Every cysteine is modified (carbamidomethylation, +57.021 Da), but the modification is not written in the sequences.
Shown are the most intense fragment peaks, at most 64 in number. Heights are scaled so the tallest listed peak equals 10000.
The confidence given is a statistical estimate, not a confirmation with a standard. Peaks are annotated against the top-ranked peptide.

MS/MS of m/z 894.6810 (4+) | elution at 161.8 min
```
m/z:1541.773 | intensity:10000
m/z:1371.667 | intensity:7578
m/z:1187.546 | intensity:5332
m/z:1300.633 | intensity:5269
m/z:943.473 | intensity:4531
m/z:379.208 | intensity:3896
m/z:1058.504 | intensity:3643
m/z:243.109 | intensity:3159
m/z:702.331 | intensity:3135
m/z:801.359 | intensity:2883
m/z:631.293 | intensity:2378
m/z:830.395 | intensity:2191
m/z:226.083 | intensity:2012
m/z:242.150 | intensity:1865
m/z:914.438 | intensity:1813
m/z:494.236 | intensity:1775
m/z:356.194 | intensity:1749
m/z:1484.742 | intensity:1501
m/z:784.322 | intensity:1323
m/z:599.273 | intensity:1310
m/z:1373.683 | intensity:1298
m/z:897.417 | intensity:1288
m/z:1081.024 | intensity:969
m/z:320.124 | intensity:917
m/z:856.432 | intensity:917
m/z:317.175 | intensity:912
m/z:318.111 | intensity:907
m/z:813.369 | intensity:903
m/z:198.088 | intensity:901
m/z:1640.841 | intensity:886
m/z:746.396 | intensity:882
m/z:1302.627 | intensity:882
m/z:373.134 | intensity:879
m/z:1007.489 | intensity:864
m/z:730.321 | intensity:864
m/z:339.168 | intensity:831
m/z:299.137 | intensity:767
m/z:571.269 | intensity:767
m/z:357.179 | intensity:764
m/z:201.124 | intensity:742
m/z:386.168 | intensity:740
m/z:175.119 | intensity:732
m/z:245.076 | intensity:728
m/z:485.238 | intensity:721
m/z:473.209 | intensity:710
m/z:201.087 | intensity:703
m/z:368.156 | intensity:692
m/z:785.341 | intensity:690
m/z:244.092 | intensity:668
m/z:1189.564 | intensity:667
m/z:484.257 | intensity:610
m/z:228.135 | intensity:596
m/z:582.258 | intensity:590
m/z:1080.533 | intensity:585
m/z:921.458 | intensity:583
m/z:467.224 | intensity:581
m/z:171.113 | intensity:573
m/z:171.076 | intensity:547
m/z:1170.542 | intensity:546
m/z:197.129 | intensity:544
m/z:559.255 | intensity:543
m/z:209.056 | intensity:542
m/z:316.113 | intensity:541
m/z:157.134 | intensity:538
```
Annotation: y1 +R 175.119, y3 +FG 379.208, y4 +D 494.236, y5 +H 631.293, y6 +A 702.331, y7 +Q 830.395, y8 +I 943.473, y9 +D 1058.504, y10 +E 1187.546, y11 +I 1300.633, y12 +A 1371.667, y13 +L 1484.742, y14 +G 1541.773, y15 +V 1640.841, y16++ +A 856.432, y20++ 1080.533, b2 +NQ 243.109, b3 +L 356.194, b4 +Q 484.257, b5 +D 599.273, b6 +M 730.321, b7 +A 801.359, b8 +I 914.438, y7-NH3 813.369, b2-NH3 226.083, b3-NH3 339.168, b4-NH3 467.224, b5-NH3 582.258, b7-NH3 784.322, b8-NH3 897.417, int(AV) 171.113, int(EA) 201.087, int(IS) 201.124, int(AVG) 228.135, int(QL) 242.150, int(QD) 244.092, int(DE) 245.076, int(DEA) 316.113, int(DMA) 318.111, int(FGD) 320.124, int(LQD) 357.179, int(GDEA) 373.134, int(QLQD) 485.238
Top hit: NQLQDMAISTGGTVFGDEAVGLAIEDIQAHDFGR 99%
Modifications: none
Formula: C153H239N43O54S
Theoretical neutral mass: 3574.6998 Da
Intensity explained: 84%
Order not shown by the fragments: N1-Q2, S9-V14, F15-E18, F32-G33

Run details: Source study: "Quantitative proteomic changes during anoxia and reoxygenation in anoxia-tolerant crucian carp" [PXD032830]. The study asks how the proteome of the anoxia-tolerant crucian carp responds to anoxia and reoxygenation. Brain, heart and liver from fish kept in normoxia, five days of anoxia, or five days of anoxia plus one day of reoxygenation (six fish per group) were analysed by label-free proteomics. Sample details: organism: Carassius carassius. Digestion enzyme: trypsin. Instrument for these spectra: Q Exactive.